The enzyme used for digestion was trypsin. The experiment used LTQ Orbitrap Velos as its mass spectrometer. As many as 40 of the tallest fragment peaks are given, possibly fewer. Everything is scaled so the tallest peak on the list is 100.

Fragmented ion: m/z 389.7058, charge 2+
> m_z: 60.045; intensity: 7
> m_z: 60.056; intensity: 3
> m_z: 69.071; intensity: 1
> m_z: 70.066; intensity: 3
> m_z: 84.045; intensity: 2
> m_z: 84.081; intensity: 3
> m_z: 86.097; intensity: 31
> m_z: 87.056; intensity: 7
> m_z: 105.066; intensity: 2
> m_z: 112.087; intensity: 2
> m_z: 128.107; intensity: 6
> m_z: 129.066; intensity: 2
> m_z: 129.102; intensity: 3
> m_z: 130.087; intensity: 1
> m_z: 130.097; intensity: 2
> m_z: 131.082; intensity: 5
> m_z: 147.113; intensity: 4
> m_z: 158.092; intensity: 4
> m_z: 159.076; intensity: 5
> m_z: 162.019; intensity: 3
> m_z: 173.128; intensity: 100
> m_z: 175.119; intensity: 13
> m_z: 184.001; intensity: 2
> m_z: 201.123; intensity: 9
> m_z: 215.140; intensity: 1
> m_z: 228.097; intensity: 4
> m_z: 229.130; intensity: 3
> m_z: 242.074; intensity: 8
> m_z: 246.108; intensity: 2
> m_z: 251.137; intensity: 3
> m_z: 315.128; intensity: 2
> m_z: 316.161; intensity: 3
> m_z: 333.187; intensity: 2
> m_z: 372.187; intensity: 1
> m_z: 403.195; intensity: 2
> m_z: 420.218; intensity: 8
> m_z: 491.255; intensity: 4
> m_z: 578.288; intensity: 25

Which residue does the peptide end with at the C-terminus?
The residue is arginine (R).

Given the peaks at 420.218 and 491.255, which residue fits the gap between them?
The spacing comes out at 71.037. That corresponds to alanine (A), residue mass 71.037.

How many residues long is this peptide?
Number of residues: 8.

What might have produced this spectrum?
SISASSAR - 0.99

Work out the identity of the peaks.
- 60.045: a(1)
- 86.097: imm L/I
- 112.087: imm R-NH3
- 131.082: internal SA-CO
- 158.092: y(1)-NH3
- 159.076: internal SA
- 173.128: a(2)
- 175.119: y(1)
- 201.123: b(2)
- 228.097: internal SAS-H2O
- 229.130: y(2)-NH3
- 246.108: internal SAS
- 316.161: y(3)-NH3
- 333.187: y(3)
- 403.195: y(4)-NH3
- 420.218: y(4)
- 491.255: y(5)
- 578.288: y(6)

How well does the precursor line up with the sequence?
Taking 389.7063 as the calculated m/z, the error equals -1.3 ppm.

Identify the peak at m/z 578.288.
The signal at m/z 578.288 is annotated y(6): the last 6 residues (SASSAR), charge 1+.

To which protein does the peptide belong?
Keratin, type I cytoskeletal 15 (KRT15, P19012), residues 43 to 50.

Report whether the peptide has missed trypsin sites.
No missed cleavages.